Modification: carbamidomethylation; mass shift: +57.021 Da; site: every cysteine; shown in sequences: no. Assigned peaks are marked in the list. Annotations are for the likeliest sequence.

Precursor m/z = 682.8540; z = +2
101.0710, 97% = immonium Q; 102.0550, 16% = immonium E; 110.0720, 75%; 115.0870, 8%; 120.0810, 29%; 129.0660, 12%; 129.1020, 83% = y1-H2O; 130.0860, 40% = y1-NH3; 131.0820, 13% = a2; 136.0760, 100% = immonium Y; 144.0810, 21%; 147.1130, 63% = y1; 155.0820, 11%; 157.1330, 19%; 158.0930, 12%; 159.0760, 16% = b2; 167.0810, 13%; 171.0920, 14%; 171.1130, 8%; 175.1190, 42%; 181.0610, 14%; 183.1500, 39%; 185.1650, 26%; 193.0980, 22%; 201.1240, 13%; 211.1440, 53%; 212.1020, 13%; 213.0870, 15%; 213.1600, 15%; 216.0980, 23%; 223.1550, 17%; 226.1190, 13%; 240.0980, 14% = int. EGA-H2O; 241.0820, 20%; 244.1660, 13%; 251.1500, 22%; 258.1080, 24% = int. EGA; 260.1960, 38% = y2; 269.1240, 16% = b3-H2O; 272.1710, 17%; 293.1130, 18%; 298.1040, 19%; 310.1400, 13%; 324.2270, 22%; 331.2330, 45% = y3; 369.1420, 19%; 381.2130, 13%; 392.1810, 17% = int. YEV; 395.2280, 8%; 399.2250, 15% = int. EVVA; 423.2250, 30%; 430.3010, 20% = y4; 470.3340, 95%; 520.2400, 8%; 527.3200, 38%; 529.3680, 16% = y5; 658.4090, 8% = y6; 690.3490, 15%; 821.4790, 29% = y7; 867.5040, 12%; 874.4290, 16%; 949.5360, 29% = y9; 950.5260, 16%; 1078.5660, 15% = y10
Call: ASQEGAYEVVAIK
ID confidence: confident, 99%
Elemental formula: C60H97N15O21
Share of listed intensity explained: 43%
Neutral mass: 1363.693 Da
Stretches of unproven order: A1-S2, G5-A6

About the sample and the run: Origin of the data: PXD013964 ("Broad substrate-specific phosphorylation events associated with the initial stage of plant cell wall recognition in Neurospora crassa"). Sample origin: Neurospora crassa. Recorded for this sample: strain: FGSC 2489; genotype: wild type; medium: Vogel's salts, pre-grown on 2% sucrose; treatment: glucomannodextrins; dose: 2 mM; time: 2 minute. Proteolysis: trypsin. Acquisition was done on Q Exactive.